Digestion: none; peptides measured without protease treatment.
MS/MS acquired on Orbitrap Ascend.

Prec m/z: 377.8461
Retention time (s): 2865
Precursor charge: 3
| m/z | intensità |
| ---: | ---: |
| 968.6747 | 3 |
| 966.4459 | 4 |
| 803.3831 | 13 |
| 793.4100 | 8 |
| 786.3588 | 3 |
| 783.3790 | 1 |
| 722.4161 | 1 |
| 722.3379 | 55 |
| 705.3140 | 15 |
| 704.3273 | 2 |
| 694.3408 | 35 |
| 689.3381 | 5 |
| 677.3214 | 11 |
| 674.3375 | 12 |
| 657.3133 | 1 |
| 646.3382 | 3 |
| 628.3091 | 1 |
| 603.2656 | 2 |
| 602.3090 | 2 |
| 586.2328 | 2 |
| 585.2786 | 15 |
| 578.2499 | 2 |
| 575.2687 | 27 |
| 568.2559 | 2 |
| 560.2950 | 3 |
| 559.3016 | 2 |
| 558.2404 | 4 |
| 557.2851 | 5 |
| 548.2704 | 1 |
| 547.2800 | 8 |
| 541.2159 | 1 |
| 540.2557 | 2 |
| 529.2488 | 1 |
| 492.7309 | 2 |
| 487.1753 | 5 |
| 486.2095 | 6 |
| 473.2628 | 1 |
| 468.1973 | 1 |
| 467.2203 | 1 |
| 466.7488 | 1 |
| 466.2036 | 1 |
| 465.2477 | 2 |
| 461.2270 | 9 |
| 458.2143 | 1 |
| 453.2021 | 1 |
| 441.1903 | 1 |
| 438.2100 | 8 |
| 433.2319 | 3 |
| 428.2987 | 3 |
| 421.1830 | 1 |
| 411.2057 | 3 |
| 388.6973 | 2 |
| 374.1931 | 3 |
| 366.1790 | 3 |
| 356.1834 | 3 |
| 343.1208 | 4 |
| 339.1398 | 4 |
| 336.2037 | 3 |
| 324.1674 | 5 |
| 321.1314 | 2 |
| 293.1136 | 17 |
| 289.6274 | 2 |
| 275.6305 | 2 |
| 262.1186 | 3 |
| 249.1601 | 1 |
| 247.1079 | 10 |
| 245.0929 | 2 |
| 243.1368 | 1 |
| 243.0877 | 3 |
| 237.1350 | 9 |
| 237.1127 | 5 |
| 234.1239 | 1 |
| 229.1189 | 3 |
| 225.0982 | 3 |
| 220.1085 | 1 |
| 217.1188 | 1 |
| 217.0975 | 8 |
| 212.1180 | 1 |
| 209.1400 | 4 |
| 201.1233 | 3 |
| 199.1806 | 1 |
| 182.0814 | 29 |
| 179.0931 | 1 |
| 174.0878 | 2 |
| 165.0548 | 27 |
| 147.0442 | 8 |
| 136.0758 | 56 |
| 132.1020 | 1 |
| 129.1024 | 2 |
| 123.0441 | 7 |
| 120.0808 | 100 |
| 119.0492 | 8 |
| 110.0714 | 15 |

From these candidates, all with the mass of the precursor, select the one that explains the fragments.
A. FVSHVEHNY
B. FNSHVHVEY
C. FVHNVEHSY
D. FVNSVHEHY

FNSHVHVEY (B).

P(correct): 0.99
Assigned peaks: y1 182.0814, y6 783.3790, y8 2+ 492.7309, b2 262.1186, b4 486.2095, b5 585.2786, b6 722.3379, b7 2+ 411.2057, y2-H2O 293.1136, y5-H2O 628.3091, y8-H2O 966.4459, b2-NH3 245.0929, b4-H2O 468.1973, b5-NH3 568.2559, b6-H2O 704.3273, b6-NH3 705.3140, a2 234.1239, a4 458.2143, a5 557.2851, a6 694.3408, internal-VE-CO 201.1233, internal-HV-CO 209.1400, internal-SH 225.0982, internal-VE 229.1189, internal-HV 237.1350, internal-NSH-H2O 321.1314, internal-SHV 324.1674, internal-VHV 336.2037, internal-NSH 339.1398, internal-HVE 366.1790, internal-HVH 374.1931, internal-NSHV 438.2100, internal-SHVH 461.2270, internal-VHVE 465.2477, internal-HVHV 473.2628, immonium H 110.0714, immonium F 120.0808, immonium Y 136.0758